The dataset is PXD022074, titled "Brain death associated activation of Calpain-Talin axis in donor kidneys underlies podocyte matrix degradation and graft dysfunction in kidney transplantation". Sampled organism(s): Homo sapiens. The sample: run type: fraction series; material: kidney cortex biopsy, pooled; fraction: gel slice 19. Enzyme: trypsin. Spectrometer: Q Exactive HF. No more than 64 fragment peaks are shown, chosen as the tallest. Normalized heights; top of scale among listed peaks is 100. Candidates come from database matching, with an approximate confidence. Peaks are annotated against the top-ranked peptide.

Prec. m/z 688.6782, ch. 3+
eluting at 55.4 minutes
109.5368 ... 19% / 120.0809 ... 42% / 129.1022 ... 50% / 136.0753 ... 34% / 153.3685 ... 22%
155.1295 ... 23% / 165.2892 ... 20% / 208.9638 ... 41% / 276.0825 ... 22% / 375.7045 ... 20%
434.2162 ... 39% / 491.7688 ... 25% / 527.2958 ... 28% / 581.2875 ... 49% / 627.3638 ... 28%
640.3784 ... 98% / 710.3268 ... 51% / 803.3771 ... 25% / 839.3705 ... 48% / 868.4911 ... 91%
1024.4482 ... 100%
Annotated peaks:
ion	m/z
y4	434.2162
y5	581.2875
y6	710.3268
y7	839.3705
y9	1024.4482
b5	527.2958
b6	640.3784
b8	868.4911
Imm-F	120.0809
Proposed peptides:
  AARLDILDTAGQEEFGAMR: 90%
Elemental formula: C87H142N26O30S; Bond coverage: 8 of 18; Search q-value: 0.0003; Protein: Ras-related protein R-Ras2 (RRAS2, P62070); Location: 61-79; Organism: Homo sapiens; Observed mass: 2063.013 Da; Order taken from the database: A1-D5, L7-D8, T9-A10, G11-Q12, G16-R19